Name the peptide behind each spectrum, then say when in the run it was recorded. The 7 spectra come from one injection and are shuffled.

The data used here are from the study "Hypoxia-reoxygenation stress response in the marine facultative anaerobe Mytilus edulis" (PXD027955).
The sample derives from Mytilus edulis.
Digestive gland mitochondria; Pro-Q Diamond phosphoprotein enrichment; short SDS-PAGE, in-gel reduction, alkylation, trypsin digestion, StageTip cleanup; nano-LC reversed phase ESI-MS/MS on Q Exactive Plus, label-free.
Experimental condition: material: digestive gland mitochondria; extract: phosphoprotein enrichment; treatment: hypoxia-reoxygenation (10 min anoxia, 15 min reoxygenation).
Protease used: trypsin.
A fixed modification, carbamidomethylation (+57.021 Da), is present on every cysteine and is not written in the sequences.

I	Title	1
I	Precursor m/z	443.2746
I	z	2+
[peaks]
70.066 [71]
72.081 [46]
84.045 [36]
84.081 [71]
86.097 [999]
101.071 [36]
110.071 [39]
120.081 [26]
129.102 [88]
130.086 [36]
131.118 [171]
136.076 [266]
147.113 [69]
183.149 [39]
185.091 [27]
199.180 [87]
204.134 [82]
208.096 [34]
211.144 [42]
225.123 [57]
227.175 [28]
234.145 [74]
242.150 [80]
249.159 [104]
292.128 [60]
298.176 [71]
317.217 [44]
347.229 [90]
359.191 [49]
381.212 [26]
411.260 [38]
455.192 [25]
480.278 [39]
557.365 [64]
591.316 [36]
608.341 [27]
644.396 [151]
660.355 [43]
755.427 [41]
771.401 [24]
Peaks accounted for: y1+ +K at 147.11; y2+ +S at 234.15; y3+ +L at 347.23; y5+ +PI at 557.37; y6+ +S at 644.40; b2+ +LQ at 242.15; y1-H2O+ at 129.10; y1-NH3+ at 130.09; y7-NH3+ at 755.43; b2-NH3+ at 225.12; internal-PI-CO at 183.15; internal-SP at 185.09; internal-IL-CO at 199.18; internal-PI at 211.14; internal-IL at 227.18; internal-SPI at 298.18; internal-SPIL at 411.26; imm P at 70.07; imm Q-NH3 at 84.05; imm K-NH3 at 84.08; imm L/I at 86.10; imm Q at 101.07
Sequence: LQSPILSK
Probability correct: 0.99
Elution time: 48.2 minutes

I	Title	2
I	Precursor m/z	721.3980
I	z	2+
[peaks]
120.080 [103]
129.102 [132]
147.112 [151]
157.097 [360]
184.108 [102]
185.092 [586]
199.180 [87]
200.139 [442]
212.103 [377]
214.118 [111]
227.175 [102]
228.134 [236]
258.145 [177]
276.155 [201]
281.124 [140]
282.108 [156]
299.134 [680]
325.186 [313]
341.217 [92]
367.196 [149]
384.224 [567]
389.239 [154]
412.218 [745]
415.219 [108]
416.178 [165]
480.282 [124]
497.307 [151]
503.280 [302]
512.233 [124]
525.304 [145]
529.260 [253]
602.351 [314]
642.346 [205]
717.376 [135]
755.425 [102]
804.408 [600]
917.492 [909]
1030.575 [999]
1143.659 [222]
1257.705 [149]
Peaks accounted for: y1+ +K at 147.11; y2+ +E at 276.16; y3+ +I at 389.24; y4+ +N at 503.28; y5+ +V at 602.35; y6+ +D at 717.38; y7+ +S at 804.41; y8+ +L at 917.49; y9+ +I at 1030.58; y10+ +I at 1143.66; y11+ +N at 1257.71; b2+ +SP at 185.09; b3+ +N at 299.13; b4+ +I at 412.22; b5+ +I at 525.30; y1-H2O+ at 129.10; y2-H2O+ at 258.15; b3-H2O+ at 281.12; b3-NH3+ at 282.11; a2+ at 157.10; a4+ at 384.22; a5+ at 497.31; internal-PN-CO at 184.11; internal-II-CO at 199.18; internal-NI-CO at 200.14; internal-PN at 212.10; internal-VN at 214.12; internal-II at 227.18; internal-NI at 228.13; internal-PNI at 325.19; internal-NII at 341.22; internal-LSDV at 415.22; internal-SDVN at 416.18
Sequence: SPNIILSDVNIEK
Probability correct: 0.99
Elution time: 89.5 minutes

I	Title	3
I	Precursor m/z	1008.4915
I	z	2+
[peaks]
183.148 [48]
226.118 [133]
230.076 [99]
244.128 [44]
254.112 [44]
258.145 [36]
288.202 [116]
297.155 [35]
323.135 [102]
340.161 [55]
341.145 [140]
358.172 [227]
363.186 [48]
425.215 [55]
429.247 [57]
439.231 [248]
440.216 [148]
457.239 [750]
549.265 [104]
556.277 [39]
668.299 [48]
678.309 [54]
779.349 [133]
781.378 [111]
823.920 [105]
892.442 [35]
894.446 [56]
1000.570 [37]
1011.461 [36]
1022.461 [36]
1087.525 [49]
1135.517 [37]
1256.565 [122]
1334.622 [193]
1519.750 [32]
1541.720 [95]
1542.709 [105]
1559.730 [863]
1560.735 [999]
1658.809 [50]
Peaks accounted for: y3+ +SEK at 363.19; y4+ +W at 549.27; y5+ +E at 678.31; y6+ +T at 779.35; y7+ +I at 892.44; y9+ +NE at 1135.52; y11+ +AQ at 1334.62; y13+ +PQ at 1559.73; y14+ +V at 1658.81; b2+ +ND at 230.08; b3+ +K at 358.17; b4+ +V at 457.24; y2-H2O+ at 258.15; y13-H2O+ at 1541.72; y13-NH3+ at 1542.71; b3-H2O+ at 340.16; b3-NH3+ at 341.15; b4-H2O+ at 439.23; b4-NH3+ at 440.22; a4+ at 429.25; internal-PQ at 226.12; internal-DK at 244.13; internal-PQA at 297.16; internal-PQAQ at 425.22; internal-PQAQNE at 668.30; y13+ M+1 at 1560.74
Sequence: NDKVPQAQNEITEWSEK
Probability correct: 0.99
Elution time: 70.9 minutes

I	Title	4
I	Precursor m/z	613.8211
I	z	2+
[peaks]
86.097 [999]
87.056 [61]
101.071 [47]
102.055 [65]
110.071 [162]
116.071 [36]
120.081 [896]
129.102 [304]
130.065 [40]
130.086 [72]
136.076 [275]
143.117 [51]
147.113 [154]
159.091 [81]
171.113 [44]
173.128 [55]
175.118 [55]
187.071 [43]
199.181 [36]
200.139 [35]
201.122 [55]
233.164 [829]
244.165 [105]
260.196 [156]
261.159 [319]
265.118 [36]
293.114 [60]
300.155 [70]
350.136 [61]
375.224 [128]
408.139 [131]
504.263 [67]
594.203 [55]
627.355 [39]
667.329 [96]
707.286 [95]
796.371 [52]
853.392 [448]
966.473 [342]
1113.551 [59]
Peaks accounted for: y1+ +K at 147.11; y2+ +L at 260.20; y3+ +D at 375.22; y4+ +E at 504.26; y5+ +Y at 667.33; y6+ +E at 796.37; y7+ +G at 853.39; y8+ +I at 966.47; y9+ +F at 1113.55; b2+ +LF at 261.16; y1-H2O+ at 129.10; y1-NH3+ at 130.09; a2+ at 233.16; internal-IG-CO at 143.12; internal-IG at 171.11; internal-GE at 187.07; internal-EY-CO at 265.12; internal-EY at 293.11; internal-IGE at 300.16; internal-GEY at 350.14; internal-YED at 408.14; imm L/I at 86.10; imm E at 102.06; imm F at 120.08; imm Y at 136.08
Sequence: LFIGEYEDLK
Probability correct: 0.99
Elution time: 94.1 minutes

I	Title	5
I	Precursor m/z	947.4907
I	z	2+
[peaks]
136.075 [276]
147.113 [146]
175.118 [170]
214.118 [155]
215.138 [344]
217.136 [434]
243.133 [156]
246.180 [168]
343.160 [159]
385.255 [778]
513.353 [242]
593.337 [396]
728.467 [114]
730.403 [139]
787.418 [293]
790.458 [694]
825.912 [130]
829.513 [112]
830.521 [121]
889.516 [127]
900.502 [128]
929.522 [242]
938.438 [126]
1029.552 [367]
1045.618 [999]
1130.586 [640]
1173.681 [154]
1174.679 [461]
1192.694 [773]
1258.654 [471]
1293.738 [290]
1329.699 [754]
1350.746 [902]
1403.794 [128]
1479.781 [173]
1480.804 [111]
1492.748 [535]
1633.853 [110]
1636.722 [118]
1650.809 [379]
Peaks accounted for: y1+ +R at 175.12; y3+ +PI at 385.26; y4+ +K at 513.35; y6+ +NY at 790.46; y7+ +V at 889.52; y9+ +VG at 1045.62; y10+ +F at 1192.69; y11+ +T at 1293.74; y12+ +G at 1350.75; y13+ +E at 1479.78; b2+ +LE at 243.13; y8-NH3+ at 929.52; y15-H2O+ at 1633.85; a2+ at 215.14; internal-VN at 214.12; imm Y at 136.08
Sequence: LEGDEGTFVGVNYKPIR
Probability correct: 0.99
Elution time: 81.7 minutes

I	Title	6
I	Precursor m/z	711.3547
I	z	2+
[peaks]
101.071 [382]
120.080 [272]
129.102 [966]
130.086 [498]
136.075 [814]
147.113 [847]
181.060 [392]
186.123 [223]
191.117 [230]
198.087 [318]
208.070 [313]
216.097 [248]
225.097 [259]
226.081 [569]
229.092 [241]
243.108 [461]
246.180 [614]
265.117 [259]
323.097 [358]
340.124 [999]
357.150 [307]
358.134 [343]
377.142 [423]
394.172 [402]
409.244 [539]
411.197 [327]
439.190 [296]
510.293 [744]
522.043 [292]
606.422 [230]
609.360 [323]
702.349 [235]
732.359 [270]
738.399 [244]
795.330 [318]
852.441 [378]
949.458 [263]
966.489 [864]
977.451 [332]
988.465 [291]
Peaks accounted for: y1+ +K at 147.11; y2+ +V at 246.18; y3+ +Y at 409.24; y4+ +T at 510.29; y5+ +V at 609.36; y6+ +E at 738.40; y7+ +N at 852.44; y8+ +N at 966.49; b2+ +QN at 243.11; b3+ +N at 357.15; y1-H2O+ at 129.10; y1-NH3+ at 130.09; y8-NH3+ at 949.46; b2-H2O+ at 225.10; b2-NH3+ at 226.08; b3-NH3+ at 340.12; b4-NH3+ at 439.19; b7-H2O+ at 795.33; a1+ at 101.07; precursor-H2O++ at 702.35; internal-NN at 229.09; internal-TY at 265.12; internal-NNE at 358.13; imm Y at 136.08
Sequence: QNNVNNEVTYVK
Probability correct: 0.99
Elution time: 38.7 minutes

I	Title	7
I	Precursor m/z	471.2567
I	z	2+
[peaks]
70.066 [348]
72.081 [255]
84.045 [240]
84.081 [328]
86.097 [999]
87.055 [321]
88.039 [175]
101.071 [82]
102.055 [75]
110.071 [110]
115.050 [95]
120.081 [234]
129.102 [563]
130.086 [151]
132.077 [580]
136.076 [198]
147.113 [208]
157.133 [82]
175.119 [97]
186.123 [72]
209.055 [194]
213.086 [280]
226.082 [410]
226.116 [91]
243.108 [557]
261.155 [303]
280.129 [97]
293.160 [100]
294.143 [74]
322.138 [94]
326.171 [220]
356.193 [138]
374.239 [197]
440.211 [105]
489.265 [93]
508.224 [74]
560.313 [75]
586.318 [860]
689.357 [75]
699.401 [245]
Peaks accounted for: y1+ +K at 147.11; y2+ +N at 261.16; y3+ +I at 374.24; y4+ +D at 489.27; y5+ +P at 586.32; y6+ +L at 699.40; b2+ +NQ at 243.11; b3+ +L at 356.19; y1-H2O+ at 129.10; y1-NH3+ at 130.09; b2-NH3+ at 226.08; a1+ at 87.06; internal-PD at 213.09; internal-LPD at 326.17; internal-PDIN at 440.21; imm P at 70.07; imm Q-NH3 at 84.05; imm K-NH3 at 84.08; imm L/I at 86.10; imm D at 88.04; imm Q at 101.07
Sequence: NQLPDINK
Probability correct: 0.99
Elution time: 43.7 minutes